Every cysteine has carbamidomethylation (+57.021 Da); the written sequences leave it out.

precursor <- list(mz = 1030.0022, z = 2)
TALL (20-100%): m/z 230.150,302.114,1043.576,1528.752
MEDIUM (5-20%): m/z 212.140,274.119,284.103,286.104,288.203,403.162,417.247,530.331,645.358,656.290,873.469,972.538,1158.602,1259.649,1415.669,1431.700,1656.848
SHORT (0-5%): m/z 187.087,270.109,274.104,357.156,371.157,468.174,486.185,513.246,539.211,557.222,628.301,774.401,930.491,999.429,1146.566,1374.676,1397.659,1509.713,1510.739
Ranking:
#1 DWTKPGDTDAVVEDIERL, confident
Modifications: none
Monoisotopic mass: 2057.9906 Da
Mass error: -0.3 ppm
Share of listed intensity explained: 86%
Backbone bonds with an ion: 15 of 17
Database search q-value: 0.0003
Protein's organism: Caenorhabditis elegans
Order not shown by the fragments: D1-W2, R17-L18
Ion assignments:
288.203: y2
417.247: y3
530.331: y4
645.358: y5
774.401: y6
873.469: y7
972.538: y8
1043.576: y9
1158.602: y10
1259.649: y11
1374.676: y12
1431.700: y13
1528.752: y14
1656.848: y15
302.114: b2
403.162: b3
1510.739: y14-H2O
284.103: b2-H2O
513.246: b4-H2O
274.119: a2
212.140: internal TK-H2O
230.150: internal TK
270.109: internal PGD
274.104: internal GDT
371.157: internal PGDT
486.185: internal PGDTD
557.222: internal PGDTDA

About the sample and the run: Species of origin: Caenorhabditis elegans. The sample: strain: syp-4::ha(ie29); gfp::cosa-1(meIs8); genotype: HA-tagged SYP-4, GFP-tagged COSA-1; material: meiotic nuclei from germline; time: young adult (48 hours after L1); medium: peptone-enriched nematode growth medium with E. coli OP50; treatment: bait: anti-HA antibody (SYP-4::HA); extract: anti-HA immunoprecipitation, in-gel digestion. The enzyme used for digestion was chymotrypsin.